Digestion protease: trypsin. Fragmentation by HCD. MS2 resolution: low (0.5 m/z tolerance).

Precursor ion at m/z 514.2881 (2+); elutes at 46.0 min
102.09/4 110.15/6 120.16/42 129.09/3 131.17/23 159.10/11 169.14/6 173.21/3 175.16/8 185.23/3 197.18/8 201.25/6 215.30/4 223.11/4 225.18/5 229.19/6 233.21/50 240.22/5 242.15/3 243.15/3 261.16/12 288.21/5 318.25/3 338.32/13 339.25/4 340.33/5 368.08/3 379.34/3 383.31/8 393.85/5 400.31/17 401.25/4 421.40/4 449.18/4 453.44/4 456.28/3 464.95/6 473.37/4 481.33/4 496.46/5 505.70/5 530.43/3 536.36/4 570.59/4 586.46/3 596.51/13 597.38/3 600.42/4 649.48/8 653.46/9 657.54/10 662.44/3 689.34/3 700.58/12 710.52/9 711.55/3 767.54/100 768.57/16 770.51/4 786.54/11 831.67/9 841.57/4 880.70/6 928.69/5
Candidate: FLGGGPVPQR
Confidence: 99%
Lower-ranked matches: nothing close
Mods: none
Molecular formula: C47H74N14O12
Explained intensity: 46%
Protein match: Small ribosomal subunit protein bS1 (DR_1983, Q9RSY6)
Protein's organism: Deinococcus radiodurans
Assignments:
102.09/4[none] 110.15/6[none] 120.16/42[none] 129.09/3[none] 131.17/23[none] 159.10/11[none] 169.14/6[none] 173.21/3[none] 175.16/8[y1+] 185.23/3[none] 197.18/8[none] 201.25/6[none] 215.30/4[none] 223.11/4[none] 225.18/5[none] 229.19/6[none] 233.21/50[a2+] 240.22/5[none] 242.15/3[none] 243.15/3[b2-H2O+] 261.16/12[b2+] 288.21/5[none] 318.25/3[b3+] 338.32/13[none] 339.25/4[none] 340.33/5[none] 368.08/3[none] 379.34/3[none] 383.31/8[y3-NH3+] 393.85/5[none] 400.31/17[y3+] 401.25/4[y3+ M+1] 421.40/4[none] 449.18/4[none] 453.44/4[none] 456.28/3[none] 464.95/6[none] 473.37/4[none] 481.33/4[none] 496.46/5[none] 505.70/5[none] 530.43/3[none] 536.36/4[none] 570.59/4[none] 586.46/3[none] 596.51/13[y5+] 597.38/3[y5+ M+1] 600.42/4[a7+] 649.48/8[none] 653.46/9[y6+] 657.54/10[none] 662.44/3[none] 689.34/3[none] 700.58/12[none] 710.52/9[y7+] 711.55/3[y7+ M+1] 767.54/100[y8+] 768.57/16[y8+ M+1] 770.51/4[none] 786.54/11[none] 831.67/9[none] 841.57/4[none] 880.70/6[none] 928.69/5[none]